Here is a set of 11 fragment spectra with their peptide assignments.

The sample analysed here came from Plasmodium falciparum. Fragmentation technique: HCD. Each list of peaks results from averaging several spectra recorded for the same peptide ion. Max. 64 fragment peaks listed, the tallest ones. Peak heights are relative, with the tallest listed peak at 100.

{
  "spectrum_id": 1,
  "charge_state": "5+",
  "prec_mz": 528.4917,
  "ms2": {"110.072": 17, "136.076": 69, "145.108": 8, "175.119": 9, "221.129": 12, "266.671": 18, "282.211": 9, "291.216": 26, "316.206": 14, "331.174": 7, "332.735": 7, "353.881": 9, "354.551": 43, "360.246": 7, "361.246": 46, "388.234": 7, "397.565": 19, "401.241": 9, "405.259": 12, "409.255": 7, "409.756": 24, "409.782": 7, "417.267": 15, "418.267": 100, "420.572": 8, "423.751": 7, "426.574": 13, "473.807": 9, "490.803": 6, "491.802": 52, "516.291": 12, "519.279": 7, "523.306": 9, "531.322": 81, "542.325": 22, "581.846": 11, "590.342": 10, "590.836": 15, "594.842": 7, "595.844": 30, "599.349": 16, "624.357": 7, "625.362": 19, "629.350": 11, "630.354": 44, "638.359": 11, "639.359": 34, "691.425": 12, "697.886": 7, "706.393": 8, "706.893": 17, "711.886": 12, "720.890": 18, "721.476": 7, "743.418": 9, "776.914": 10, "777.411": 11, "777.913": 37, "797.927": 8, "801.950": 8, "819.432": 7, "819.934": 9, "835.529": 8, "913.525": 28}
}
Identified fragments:
- 291.22: y1+
- 282.21: y2++
- 332.74: y3++
- 361.25: y4++
- 835.53: y5+
- 418.27: y5++
- 491.80: y6++
- 542.33: y7++
- 599.35: y8++
- 409.78: b3++
- 409.76: y5-NH3++
- 590.34: y8-H2O++
- 590.84: y8-NH3++
- 523.31: b5-NH3++
- 136.08: Y immonium
- 145.11: whole tag
Proposed peptides: {"(+144.10)-K(+144.10)K(+144.10)EEDESYNTFNGTK(+144.10)K(+144.10)": 0.99}
Modifications: an iTRAQ 4-plex tag on the N-terminus, an iTRAQ 4-plex tag on K1, an iTRAQ 4-plex tag on K2, an iTRAQ 4-plex tag on K15 and an iTRAQ 4-plex tag on K16
Formula: C102[13C]15H188N27[15N]5O36
Theoretical neutral mass: 2637.4219 Da
Matched intensity: 37%
Order taken from the database: K1-E3, E4-Y8

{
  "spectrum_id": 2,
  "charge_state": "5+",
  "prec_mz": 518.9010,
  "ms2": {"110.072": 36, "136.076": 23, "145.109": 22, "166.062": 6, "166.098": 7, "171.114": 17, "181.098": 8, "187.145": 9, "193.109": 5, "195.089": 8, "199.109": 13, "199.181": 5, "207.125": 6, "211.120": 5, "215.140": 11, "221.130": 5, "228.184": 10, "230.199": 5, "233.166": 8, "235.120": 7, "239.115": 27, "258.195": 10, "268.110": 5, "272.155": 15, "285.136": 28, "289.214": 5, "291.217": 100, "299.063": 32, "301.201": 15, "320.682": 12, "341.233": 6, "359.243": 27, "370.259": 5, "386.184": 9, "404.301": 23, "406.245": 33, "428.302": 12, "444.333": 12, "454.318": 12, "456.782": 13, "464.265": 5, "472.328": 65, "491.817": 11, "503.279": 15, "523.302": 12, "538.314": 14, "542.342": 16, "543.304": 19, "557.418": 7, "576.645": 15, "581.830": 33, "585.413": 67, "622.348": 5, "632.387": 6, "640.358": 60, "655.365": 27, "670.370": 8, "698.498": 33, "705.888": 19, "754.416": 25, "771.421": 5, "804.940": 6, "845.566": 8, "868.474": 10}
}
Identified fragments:
- 291.22: y1+
- 406.25: y2+
- 543.30: y3+
- 272.16: y3++
- 640.36: y4+
- 320.68: y4++
- 456.78: y5++
- 538.31: y6++
- 581.83: y7++
- 655.37: y8++
- 705.89: y9++
- 754.42: y10++
- 503.28: y10+++
- 804.94: y11++
- 258.20: b1+
- 359.24: b2+
- 472.33: b3+
- 585.41: b4+
- 698.50: b5+
- 845.57: b6+
- 491.82: b7++
- 542.34: b8++
- 622.35: y4-H2O+
- 341.23: b2-H2O+
- 454.32: b3-H2O+
- 632.39: b10-H2O++
- 230.20: a1+
- 444.33: a3+
- 557.42: a4+
- 171.11: internal-TP-CO
- 181.10: internal-TP-H2O
- 187.15: internal-TI-CO
- 199.11: internal-TP
- 207.13: internal-PH-CO
- 211.12: internal-HT-CO
- 215.14: internal-TI
- 235.12: internal-PH
- 239.12: internal-HT
- 285.14: internal-FH
- 370.26: internal-K(+144.10)P
- 386.18: internal-FHT
- 523.30: internal-SYK(+144.10)
- 670.37: internal-FSYK(+144.10)
- 868.47: internal-PTFSYK(+144.10)
- 110.07: H immonium
- 136.08: Y immonium
- 145.11: whole tag
Proposed peptides: {"(+144.10)-ITILLFHTPTFSYK(+144.10)PHDK(+144.10)": 0.99}
Modifications: an iTRAQ 4-plex tag on the N-terminus, an iTRAQ 4-plex tag on K14 and an iTRAQ 4-plex tag on K18
Formula: C116[13C]9H192N27[15N]3O29
Theoretical neutral mass: 2589.4685 Da
Matched intensity: 85%
Order taken from the database: none

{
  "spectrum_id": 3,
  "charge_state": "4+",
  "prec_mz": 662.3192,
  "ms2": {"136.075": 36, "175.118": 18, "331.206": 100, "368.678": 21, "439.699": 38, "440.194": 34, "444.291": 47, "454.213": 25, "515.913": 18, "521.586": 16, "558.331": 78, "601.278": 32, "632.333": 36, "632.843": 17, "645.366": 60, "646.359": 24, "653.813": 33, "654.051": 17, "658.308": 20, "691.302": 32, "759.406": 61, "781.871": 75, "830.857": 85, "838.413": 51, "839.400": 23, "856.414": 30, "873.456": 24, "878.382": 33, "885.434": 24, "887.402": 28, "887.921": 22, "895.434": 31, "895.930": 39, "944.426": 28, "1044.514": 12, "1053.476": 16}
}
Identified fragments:
- 175.12: y1+
- 331.21: y3+
- 444.29: y4+
- 558.33: y5+
- 645.37: y6+
- 759.41: y7+
- 873.46: y8+
- 454.21: b3+
- 601.28: b4+
- 878.38: b6+
- 439.70: b6++
- 632.33: b8++
- 515.91: b10+++
- 830.86: b11++
- 887.40: b12++
- 944.43: b13++
- 856.41: y8-NH3+
- 781.87: b11-H3PO4++
- 838.41: b12-H3PO4++
- 895.43: b13-H3PO4++
- 440.19: internal-K(+144.10)S(+79.97)
- 136.08: Y immonium
- 632.84: b8++ isotope
- 646.36: y6+ isotope
- 895.93: b13-H3PO4++ isotope
Proposed peptides: {"(+144.10)-HGDFYNIK(+144.10)S(+79.97)DDLNNSNIGVR": 0.99}
Modifications: an iTRAQ 4-plex tag on the N-terminus, an iTRAQ 4-plex tag on K8 and phosphorylation on S9
Formula: C105[13C]6H173N32[15N]2O39P
Theoretical neutral mass: 2645.2479 Da
Matched intensity: 82%
Order taken from the database: H1-D3, Y5-N6, I7-K8, S9-D10, G18-V19

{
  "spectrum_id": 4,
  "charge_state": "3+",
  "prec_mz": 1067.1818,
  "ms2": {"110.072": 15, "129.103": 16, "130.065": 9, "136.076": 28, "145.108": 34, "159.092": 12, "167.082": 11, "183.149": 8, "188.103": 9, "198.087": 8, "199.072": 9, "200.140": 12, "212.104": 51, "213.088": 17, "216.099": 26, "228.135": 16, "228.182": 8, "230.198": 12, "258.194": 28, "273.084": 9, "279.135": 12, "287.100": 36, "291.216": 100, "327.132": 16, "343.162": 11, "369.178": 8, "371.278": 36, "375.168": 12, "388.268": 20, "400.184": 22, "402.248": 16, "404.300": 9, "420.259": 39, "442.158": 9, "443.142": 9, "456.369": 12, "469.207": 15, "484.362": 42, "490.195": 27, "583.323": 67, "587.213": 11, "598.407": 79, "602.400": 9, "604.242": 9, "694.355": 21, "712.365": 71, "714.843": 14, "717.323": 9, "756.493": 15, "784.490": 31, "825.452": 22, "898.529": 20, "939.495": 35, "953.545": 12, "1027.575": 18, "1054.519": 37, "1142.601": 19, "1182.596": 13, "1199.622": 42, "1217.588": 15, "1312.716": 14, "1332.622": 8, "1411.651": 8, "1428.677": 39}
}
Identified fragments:
- 291.22: y1+
- 420.26: y2+
- 583.32: y3+
- 712.37: y4+
- 825.45: y5+
- 939.50: y6+
- 1054.52: y7+
- 1217.59: y8+
- 1428.68: y10+
- 714.84: y10++
- 258.19: b1+
- 371.28: b2+
- 484.36: b3+
- 598.41: b4+
- 784.49: b5+
- 898.53: b6+
- 1027.58: b7+
- 1142.60: b8+
- 1199.62: b9+
- 1312.72: b10+
- 402.25: y2-H2O+
- 694.36: y4-H2O+
- 1411.65: y10-NH3+
- 1182.60: b9-NH3+
- 230.20: a1+
- 456.37: a3+
- 756.49: a5+
- 188.10: internal-NT-CO
- 198.09: internal-NT-H2O
- 200.14: internal-LN-CO
- 212.10: internal-PN
- 213.09: internal-DP
- 216.10: internal-NT
- 228.14: internal-LN
- 327.13: internal-DPN
- 343.16: internal-DNI
- 375.17: internal-PNY
- 400.18: internal-DGIN
- 490.20: internal-DPNY
- 604.24: internal-PNYDN
- 717.32: internal-PNYDNI
- 136.08: Y immonium
- 159.09: W immonium
- 145.11: whole tag
Proposed peptides: {"(+144.10)-ILLNWNEDGINTEDPNYDNIEYEK(+144.10)": 0.99}
Modifications: an iTRAQ 4-plex tag on the N-terminus and an iTRAQ 4-plex tag on K24
Formula: C136[13C]6H211N33[15N]2O49
Theoretical neutral mass: 3198.5237 Da
Matched intensity: 83%
Order taken from the database: N11-D14, P15-N16

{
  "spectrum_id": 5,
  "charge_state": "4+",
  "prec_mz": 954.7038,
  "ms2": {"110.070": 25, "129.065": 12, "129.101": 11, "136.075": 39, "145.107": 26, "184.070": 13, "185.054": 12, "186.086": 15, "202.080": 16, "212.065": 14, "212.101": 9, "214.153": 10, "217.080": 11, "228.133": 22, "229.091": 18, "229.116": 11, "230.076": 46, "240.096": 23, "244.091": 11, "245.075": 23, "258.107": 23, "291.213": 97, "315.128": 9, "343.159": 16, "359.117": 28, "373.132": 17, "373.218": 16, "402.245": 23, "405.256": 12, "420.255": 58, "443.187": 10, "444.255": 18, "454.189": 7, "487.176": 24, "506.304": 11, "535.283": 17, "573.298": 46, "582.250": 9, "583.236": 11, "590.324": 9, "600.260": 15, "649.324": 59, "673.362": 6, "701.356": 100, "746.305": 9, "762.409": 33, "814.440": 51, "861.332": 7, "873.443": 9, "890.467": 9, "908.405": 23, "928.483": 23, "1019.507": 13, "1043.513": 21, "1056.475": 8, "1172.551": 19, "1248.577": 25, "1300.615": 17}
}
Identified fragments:
- 291.21: y1+
- 420.26: y2+
- 535.28: y3+
- 649.32: y4+
- 762.41: y5+
- 890.47: y6+
- 1019.51: y7+
- 1248.58: y9+
- 373.22: b2+
- 444.26: b3+
- 573.30: b4+
- 701.36: b5+
- 814.44: b6+
- 928.48: b7+
- 1043.51: b8+
- 1172.55: b9+
- 1300.62: b10+
- 402.25: y2-H2O+
- 873.44: y6-NH3+
- 673.36: a5+
- 186.09: internal-NA
- 202.08: internal-ND-CO
- 217.08: internal-DE-CO
- 228.13: internal-IN
- 230.08: internal-ND
- 240.10: internal-EQ-H2O
- 245.08: internal-DE
- 258.11: internal-EQ
- 315.13: internal-NAE
- 343.16: internal-IND
- 359.12: internal-NDE
- 373.13: internal-DEQ
- 443.19: internal-NAEQ
- 487.18: internal-NDEQ
- 145.11: whole tag
Proposed peptides: {"(+144.10)-IDAEQINDEQINAEQINDEQINDEQINDEK(+144.10)": 0.99}
Modifications: an iTRAQ 4-plex tag on the N-terminus and an iTRAQ 4-plex tag on K30
Formula: C151[13C]6H251N43[15N]2O65
Theoretical neutral mass: 3814.7861 Da
Matched intensity: 76%
Order taken from the database: I1-D2, I11-I21, N22-D23

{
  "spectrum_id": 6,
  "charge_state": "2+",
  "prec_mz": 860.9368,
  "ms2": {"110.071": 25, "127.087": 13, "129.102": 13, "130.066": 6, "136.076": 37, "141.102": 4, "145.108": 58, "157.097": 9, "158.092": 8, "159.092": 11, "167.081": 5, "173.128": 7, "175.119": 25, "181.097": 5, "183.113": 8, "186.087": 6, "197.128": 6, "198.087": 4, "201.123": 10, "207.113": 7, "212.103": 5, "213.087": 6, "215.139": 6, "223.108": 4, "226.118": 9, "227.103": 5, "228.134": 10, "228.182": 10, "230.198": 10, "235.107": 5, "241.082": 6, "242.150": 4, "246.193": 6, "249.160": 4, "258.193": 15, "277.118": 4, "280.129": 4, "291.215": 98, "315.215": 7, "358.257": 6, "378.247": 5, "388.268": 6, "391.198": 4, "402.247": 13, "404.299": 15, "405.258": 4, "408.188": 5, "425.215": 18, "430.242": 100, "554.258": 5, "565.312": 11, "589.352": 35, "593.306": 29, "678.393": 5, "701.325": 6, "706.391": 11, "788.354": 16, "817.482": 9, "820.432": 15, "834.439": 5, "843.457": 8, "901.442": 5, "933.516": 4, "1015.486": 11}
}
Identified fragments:
- 175.12: y1+
- 425.22: y3+
- 554.26: y4+
- 701.33: y5+
- 788.35: y6+
- 901.44: y7+
- 1015.49: y8+
- 258.19: b1+
- 315.22: b2+
- 430.24: b3+
- 593.31: b4+
- 706.39: b5+
- 820.43: b6+
- 933.52: b7+
- 158.09: y1-NH3+
- 408.19: y3-NH3+
- 230.20: a1+
- 402.25: a3+
- 565.31: a4+
- 678.39: a5+
- 173.13: internal-IS-CO
- 183.11: internal-IS-H2O
- 201.12: internal-IS
- 207.11: internal-SF-CO
- 228.13: internal-LN
- 235.11: internal-SF
- 277.12: internal-FE
- 391.20: internal-YLN
- 136.08: Y immonium
- 145.11: whole tag
Proposed peptides: {"(+144.10)-IGDYLNISFEYSR": 0.99}
Modifications: an iTRAQ 4-plex tag on the N-terminus
Formula: C76[13C]3H117N18[15N]O24
Theoretical neutral mass: 1719.8590 Da
Matched intensity: 56%
Order taken from the database: Y11-S12

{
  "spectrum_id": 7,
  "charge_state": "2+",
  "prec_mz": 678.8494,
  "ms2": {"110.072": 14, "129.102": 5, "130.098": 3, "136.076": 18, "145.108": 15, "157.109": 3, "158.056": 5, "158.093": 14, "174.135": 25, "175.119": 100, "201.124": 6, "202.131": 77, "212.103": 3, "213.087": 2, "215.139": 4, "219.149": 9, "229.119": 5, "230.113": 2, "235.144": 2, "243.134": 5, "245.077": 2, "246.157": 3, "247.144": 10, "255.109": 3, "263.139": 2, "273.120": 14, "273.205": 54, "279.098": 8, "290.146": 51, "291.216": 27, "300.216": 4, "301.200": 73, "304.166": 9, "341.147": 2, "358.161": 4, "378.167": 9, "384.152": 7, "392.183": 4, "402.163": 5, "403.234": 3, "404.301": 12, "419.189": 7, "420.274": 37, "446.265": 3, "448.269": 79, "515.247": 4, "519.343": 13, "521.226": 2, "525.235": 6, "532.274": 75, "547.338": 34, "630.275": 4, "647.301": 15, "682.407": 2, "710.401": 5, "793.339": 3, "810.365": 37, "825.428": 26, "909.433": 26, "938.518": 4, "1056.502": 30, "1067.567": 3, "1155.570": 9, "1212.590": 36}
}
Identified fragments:
- 175.12: y1+
- 290.15: y2+
- 419.19: y3+
- 532.27: y4+
- 647.30: y5+
- 810.37: y6+
- 909.43: y7+
- 1056.50: y8+
- 1155.57: y9+
- 202.13: b1+
- 301.20: b2+
- 448.27: b3+
- 547.34: b4+
- 710.40: b5+
- 825.43: b6+
- 938.52: b7+
- 157.11: y1-H2O+
- 158.09: y1-NH3+
- 273.12: y2-NH3+
- 402.16: y3-NH3+
- 515.25: y4-NH3+
- 630.28: y5-NH3+
- 793.34: y6-NH3+
- 174.14: a1+
- 273.21: a2+
- 420.27: a3+
- 519.34: a4+
- 682.41: a5+
- 201.12: internal-DI-CO
- 215.14: internal-IE-CO
- 219.15: internal-VF-CO
- 229.12: internal-DI
- 235.14: internal-VY-CO
- 243.13: internal-IE
- 245.08: internal-ED
- 247.14: internal-VF
- 263.14: internal-VY
- 279.10: internal-YD
- 358.16: internal-DIE
- 378.17: internal-VYD
- 392.18: internal-YDI
- 521.23: internal-YDIE
- 525.24: internal-FVYD
- 136.08: Y immonium
- 145.11: whole tag
Proposed peptides: {"(+144.10)-GVFVYDIEDR": 0.99}
Modifications: an iTRAQ 4-plex tag on the N-terminus
Formula: C59[13C]3H93N14[15N]O19
Theoretical neutral mass: 1355.6843 Da
Matched intensity: 87%
Order taken from the database: none

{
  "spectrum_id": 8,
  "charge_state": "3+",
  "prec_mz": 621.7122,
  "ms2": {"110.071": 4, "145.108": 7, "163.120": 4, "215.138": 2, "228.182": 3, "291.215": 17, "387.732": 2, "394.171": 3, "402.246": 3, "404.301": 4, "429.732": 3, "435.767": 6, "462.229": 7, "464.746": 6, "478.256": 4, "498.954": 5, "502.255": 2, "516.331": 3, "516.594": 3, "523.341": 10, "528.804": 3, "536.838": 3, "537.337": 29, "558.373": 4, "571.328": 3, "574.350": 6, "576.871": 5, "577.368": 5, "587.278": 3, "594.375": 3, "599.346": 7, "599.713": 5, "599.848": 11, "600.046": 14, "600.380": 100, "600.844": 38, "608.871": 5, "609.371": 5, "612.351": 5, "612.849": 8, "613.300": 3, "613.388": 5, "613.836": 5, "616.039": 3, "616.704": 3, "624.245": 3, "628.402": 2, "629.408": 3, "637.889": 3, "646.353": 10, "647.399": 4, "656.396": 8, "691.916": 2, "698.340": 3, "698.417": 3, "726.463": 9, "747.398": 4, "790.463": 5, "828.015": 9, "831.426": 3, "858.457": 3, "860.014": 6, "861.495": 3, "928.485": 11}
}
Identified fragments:
- 291.22: y1+
- 404.30: y2+
- 790.46: y6+
- 608.87: y9++
- 647.40: b3+
- 537.34: b6++
- 558.37: y4-CH4SO+
- 629.41: y5-CH4SO+
- 726.46: y6-CH4SO+
- 576.87: y9-CH4SO++
- 600.38: precursor-CH4SO+++
- 616.04: precursor-NH3+++
- 145.11: whole tag
- 577.37: y9-CH4SO++ isotope
- 609.37: y9++ isotope
Proposed peptides: {"(+144.10)-K(+144.10)TEGPK(+144.10)PAAM(+15.99)IK(+144.10)": 0.90}
Modifications: an iTRAQ 4-plex tag on the N-terminus, an iTRAQ 4-plex tag on K1, an iTRAQ 4-plex tag on K6, oxidation on M10 and an iTRAQ 4-plex tag on K12
Formula: C72[13C]12H147N19[15N]4O21S
Theoretical neutral mass: 1862.1147 Da
Matched intensity: 43%
Order taken from the database: K1-E3, G4-K6, P7-M10

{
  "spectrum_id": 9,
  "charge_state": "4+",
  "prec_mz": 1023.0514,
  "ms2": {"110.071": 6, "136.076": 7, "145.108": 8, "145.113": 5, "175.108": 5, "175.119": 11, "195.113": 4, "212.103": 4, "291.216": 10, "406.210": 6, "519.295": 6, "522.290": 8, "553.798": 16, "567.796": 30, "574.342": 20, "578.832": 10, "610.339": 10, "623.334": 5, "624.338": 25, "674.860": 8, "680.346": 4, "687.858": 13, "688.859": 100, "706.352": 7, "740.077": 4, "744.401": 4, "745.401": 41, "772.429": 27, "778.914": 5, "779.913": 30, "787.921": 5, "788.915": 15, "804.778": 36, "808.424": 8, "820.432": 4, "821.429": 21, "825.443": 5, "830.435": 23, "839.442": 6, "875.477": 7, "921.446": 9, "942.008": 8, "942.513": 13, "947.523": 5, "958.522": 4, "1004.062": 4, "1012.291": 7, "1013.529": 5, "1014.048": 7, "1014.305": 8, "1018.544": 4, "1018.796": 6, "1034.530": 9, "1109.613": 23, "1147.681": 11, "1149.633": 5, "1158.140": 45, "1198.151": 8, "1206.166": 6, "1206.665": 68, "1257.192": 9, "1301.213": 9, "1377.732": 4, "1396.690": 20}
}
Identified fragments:
- 175.12: y1+
- 875.48: y7+
- 1147.68: y8+
- 574.34: y8++
- 947.52: y14++
- 1004.06: y15++
- 1109.61: y17++
- 740.08: y17+++
- 1158.14: y18++
- 772.43: y18+++
- 1206.67: y19++
- 804.78: y19+++
- 1257.19: y20++
- 567.80: b7++
- 624.34: b8++
- 688.86: b9++
- 745.40: b10++
- 788.92: b11++
- 839.44: b12++
- 1149.63: y18-NH3++
- 1198.15: y19-NH3++
- 680.35: b9-NH3++
- 779.91: b11-H2O++
- 830.44: b12-H2O++
- 1018.54: precursor-H2O++++
- 1018.80: precursor-NH3++++
- 195.11: internal-PP
- 212.10: internal-PN
- 406.21: internal-PPPN
- 519.30: internal-PPPNL
- 136.08: Y immonium
- 145.11: whole tag
Proposed peptides: {"(+144.10)-INSEK(+144.10)NC(+57.02)IEISTPPPNLYQQVIDK(+144.10)TQNLIMR": 0.90}
Modifications: an iTRAQ 4-plex tag on the N-terminus, an iTRAQ 4-plex tag on K5, carbamidomethylation on C7 and an iTRAQ 4-plex tag on K24
Formula: C170[13C]9H298N47[15N]3O54S2
Theoretical neutral mass: 4088.1764 Da
Matched intensity: 70%
Order taken from the database: I1-C7, P15-N16, Y18-D23, T25-M30

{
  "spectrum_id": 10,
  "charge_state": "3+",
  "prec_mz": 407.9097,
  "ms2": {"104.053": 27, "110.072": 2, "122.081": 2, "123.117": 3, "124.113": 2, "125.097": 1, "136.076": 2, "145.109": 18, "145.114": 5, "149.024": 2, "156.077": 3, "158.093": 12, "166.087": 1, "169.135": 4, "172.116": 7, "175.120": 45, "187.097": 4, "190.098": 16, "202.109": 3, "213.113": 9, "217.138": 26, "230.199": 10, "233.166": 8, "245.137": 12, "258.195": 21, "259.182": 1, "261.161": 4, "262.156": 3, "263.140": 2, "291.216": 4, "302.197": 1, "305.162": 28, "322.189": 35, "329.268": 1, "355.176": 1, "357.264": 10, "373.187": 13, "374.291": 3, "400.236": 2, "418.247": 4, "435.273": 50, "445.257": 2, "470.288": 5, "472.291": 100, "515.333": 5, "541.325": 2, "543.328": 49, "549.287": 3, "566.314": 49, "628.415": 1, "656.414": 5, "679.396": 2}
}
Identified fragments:
- 175.12: y1+
- 322.19: y2+
- 435.27: y3+
- 566.31: y4+
- 679.40: y5+
- 258.20: b1+
- 357.26: b2+
- 472.29: b3+
- 543.33: b4+
- 656.41: b5+
- 158.09: y1-NH3+
- 305.16: y2-NH3+
- 418.25: y3-NH3+
- 549.29: y4-NH3+
- 230.20: a1+
- 329.27: a2+
- 515.33: a4+
- 628.42: a5+
- 217.14: internal-LM-CO
- 233.17: internal-IF-CO
- 245.14: internal-LM
- 261.16: internal-IF
- 104.05: M immonium
- 145.11: whole tag
Proposed peptides: {"(+144.10)-IVDALMIFR": 0.99}
Modifications: an iTRAQ 4-plex tag on the N-terminus
Formula: C54[13C]3H96N13[15N]O13S
Theoretical neutral mass: 1220.7073 Da
Matched intensity: 83%
Order taken from the database: none

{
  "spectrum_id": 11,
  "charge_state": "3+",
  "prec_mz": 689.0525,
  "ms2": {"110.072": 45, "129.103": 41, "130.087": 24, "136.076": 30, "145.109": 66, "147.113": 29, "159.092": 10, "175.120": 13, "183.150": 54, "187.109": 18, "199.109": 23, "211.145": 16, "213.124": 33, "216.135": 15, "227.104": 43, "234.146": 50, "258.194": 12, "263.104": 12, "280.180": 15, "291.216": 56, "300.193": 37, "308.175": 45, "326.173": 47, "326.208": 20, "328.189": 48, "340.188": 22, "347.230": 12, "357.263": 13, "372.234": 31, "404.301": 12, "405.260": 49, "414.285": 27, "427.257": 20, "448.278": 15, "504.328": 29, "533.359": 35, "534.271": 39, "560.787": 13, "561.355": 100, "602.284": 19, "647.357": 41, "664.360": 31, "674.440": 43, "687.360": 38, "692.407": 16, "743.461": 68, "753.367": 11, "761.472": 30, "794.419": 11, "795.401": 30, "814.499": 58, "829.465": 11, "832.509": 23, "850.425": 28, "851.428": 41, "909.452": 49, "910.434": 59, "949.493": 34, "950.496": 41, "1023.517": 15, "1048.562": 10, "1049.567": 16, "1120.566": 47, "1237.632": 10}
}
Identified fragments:
- 291.22: y1+
- 405.26: y2+
- 504.33: y3+
- 664.36: y4+
- 795.40: y5+
- 910.43: y6+
- 1023.52: y7+
- 1120.57: y8+
- 560.79: y8++
- 258.19: b1+
- 357.26: b2+
- 414.29: b3+
- 561.36: b4+
- 674.44: b5+
- 761.47: b6+
- 832.51: b7+
- 687.36: y11-H2O++
- 743.46: b6-H2O+
- 814.50: b7-H2O+
- 533.36: a4+
- 326.17: internal-PID
- 145.11: whole tag
Proposed peptides: {"(+144.10)-LVGFISAIPIDMC(+57.02)VNK(+144.10)": 0.99}
Modifications: an iTRAQ 4-plex tag on the N-terminus, carbamidomethylation on C13 and an iTRAQ 4-plex tag on K16
Formula: C88[13C]6H157N21[15N]2O24S2
Theoretical neutral mass: 2064.1355 Da
Matched intensity: 44%
Order taken from the database: none